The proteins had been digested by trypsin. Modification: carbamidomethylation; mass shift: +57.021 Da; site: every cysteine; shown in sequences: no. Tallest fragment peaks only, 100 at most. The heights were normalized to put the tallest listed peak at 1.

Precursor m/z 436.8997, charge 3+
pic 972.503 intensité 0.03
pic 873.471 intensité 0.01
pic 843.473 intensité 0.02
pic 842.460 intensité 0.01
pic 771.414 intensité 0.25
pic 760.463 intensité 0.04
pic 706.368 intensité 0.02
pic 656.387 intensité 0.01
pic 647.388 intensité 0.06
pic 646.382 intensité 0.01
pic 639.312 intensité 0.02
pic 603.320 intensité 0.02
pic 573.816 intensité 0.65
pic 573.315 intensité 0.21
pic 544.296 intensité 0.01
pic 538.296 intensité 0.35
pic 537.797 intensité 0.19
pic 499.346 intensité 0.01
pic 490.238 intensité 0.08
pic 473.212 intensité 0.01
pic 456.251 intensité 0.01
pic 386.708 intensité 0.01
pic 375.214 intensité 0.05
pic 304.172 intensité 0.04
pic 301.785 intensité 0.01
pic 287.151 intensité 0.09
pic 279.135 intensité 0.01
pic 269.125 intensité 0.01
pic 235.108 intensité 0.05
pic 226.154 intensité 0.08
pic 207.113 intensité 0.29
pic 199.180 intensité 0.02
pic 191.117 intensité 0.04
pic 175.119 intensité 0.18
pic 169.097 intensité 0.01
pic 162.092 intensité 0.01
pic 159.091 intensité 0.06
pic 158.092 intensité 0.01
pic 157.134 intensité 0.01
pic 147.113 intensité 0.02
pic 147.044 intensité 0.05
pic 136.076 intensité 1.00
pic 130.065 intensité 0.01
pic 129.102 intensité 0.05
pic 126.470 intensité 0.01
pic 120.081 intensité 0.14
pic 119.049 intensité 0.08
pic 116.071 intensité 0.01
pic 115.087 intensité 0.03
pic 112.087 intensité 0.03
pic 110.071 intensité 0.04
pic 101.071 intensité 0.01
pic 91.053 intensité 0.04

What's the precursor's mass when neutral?
Take the m/z, subtract 1.00728, multiply what remains by 3, and you get 1307.677 Da.

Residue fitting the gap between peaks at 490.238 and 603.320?
Observed 113.082, residue mass 113.084, matched to leucine or isoleucine (L/I).

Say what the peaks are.
112.087 immonium R-NH3
120.081 immonium F
136.076 immonium Y
158.092 y1-NH3+
159.091 immonium W
169.097 int PA
175.119 y1+
207.113 a2+
235.108 b2+
375.214 int AFR
473.212 y3-NH3+
490.238 y3+
537.797 y8++
573.315 y9++
603.320 y4+
706.368 b6+
771.414 y6+

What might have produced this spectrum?
* YAFRPALWER (confidence 0.99)